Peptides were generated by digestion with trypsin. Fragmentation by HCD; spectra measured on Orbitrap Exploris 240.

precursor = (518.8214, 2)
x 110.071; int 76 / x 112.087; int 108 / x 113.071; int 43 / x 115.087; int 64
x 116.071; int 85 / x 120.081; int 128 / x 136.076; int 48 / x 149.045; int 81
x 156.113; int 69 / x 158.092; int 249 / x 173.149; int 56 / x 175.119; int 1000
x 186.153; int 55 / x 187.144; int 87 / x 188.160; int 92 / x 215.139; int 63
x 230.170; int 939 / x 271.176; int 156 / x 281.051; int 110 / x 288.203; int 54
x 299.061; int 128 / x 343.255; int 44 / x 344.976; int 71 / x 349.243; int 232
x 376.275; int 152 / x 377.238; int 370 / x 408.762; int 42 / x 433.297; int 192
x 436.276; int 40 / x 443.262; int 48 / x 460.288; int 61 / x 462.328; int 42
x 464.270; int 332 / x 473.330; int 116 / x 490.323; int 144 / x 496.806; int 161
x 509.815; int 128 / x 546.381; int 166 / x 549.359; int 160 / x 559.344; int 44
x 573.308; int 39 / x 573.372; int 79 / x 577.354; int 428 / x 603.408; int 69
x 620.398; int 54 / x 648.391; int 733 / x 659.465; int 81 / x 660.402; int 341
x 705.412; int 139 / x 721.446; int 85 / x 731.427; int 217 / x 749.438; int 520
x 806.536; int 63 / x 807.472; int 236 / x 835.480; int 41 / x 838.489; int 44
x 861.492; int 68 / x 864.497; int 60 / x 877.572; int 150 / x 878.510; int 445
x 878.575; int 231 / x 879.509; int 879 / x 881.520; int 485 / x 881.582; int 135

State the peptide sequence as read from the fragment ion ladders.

The precursor ion at m/z 518.8214 carries charge 2+, so its neutral mass is 1035.628 Da.

Stepping through the y ions from the C-terminus, beginning from water plus a proton (19.018):
y1 175.119: +156.101 = R
y2 288.203: +113.084 = L/I
y4 460.288: +172.085 = a gap that may be A + T (this step gives no order)
y5 573.372: +113.084 = L/I
y6 660.402: +87.030 = S
From: last y ion; to: whole peptide (MH+); difference: 376.23 = F with the terminal +229.16

The b series goes from the N-terminus, and its starting value is a proton (1.007):
b1 377.238: +376.231 = F with the terminal +229.16
b2 464.270: +87.032 = S
b3 577.354: +113.084 = L/I
b4 648.391: +71.037 = A
b5 749.438: +101.047 = T
MH+ - H2O - last b ion: 269.19 = a gap that may be L/I + R (this step gives no order)

Result: (tmt)-FSIATLR, 1035.628 Da (calculated). The ladders do not distinguish L from I.

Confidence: near certain
Marked peaks: 112.087 immonium R-NH3, 120.081 immonium F, 158.092 y1-NH3, 175.119 y1, 187.144 internal TL-CO, 215.139 internal TL, 230.170 whole tag, 271.176 y2-NH3, 288.203 y2, 349.243 a1, 377.238 b1, 436.276 a2, 443.262 y4-NH3, 460.288 y4, 464.270 b2, 509.815 p-H2O^2+, 549.359 a3, 559.344 b3-H2O, 573.372 y5, 577.354 b3, 620.398 a4, 648.391 b4, 660.402 y6, 721.446 a5, 731.427 b5-H2O, 749.438 b5